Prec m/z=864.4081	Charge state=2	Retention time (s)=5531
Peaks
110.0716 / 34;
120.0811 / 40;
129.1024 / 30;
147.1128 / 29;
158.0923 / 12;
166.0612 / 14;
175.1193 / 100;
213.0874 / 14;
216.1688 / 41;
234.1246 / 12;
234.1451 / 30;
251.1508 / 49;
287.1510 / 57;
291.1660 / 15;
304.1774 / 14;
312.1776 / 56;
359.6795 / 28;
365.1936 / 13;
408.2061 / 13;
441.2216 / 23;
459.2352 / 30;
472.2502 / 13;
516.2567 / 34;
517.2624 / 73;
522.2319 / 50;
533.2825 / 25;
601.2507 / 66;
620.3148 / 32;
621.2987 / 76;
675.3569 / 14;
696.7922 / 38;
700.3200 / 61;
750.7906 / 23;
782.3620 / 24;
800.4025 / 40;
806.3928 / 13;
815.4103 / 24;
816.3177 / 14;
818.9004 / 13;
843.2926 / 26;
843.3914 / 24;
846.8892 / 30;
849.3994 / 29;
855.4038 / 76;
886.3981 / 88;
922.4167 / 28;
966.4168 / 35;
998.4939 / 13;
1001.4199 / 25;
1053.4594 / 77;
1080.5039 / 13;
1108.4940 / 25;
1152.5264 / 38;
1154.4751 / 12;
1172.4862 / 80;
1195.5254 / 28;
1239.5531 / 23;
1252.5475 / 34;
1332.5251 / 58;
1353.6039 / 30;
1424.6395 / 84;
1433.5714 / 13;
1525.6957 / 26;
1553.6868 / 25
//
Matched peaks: y1+ +R 175.1193, y5+ 533.2825, y6+ +S 620.3148, y7+ +W 806.3928, y8+ +C[Carbamidomethyl] 966.4168, y9+ +S 1053.4594, y10+ +V 1152.5264, y11+ +S 1239.5531, y12+ +N 1353.6039, y13+ +A 1424.6395, b2+ +FR 304.1774, b6+ 675.3569, b8+ +SC[Carbamidomethyl] 922.4167, b9+ +W 1108.4940, b10+ +S 1195.5254, b11+ +G 1252.5475, b14+ +PGF 1553.6868, y1-NH3+ 158.0923, y4-NH3+ 459.2352, y5-NH3+ 516.2567, y14-NH3++ 782.3620, b2-NH3+ 287.1510, a9+ 1080.5039, a14+ 1525.6957, p-H2O++ 855.4038, immonium F 120.0811
Hits:
  FRANSVSC[Carbamidomethyl]WSGPGFR (confident)
Modifications: carbamidomethylation on C8
Explained intensity: 42%
Backbone bonds with an ion: 11 of 14
Protein: Keratin, type II cuticular Hb4 (KRT84, Q9NSB2)
Taxon: Homo sapiens
Stretches of unproven order: F1-R2, P12-F14

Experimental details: The analysed material came from Homo sapiens. Conditions of this sample: material: stimulated saliva; extract: LysC and trypsin digest; method: nano-LC C18 reversed phase, Q Exactive HF, top12 DDA HCD. Peptides were produced with trypsin as the protease. Tandem mass spectra were obtained by HCD.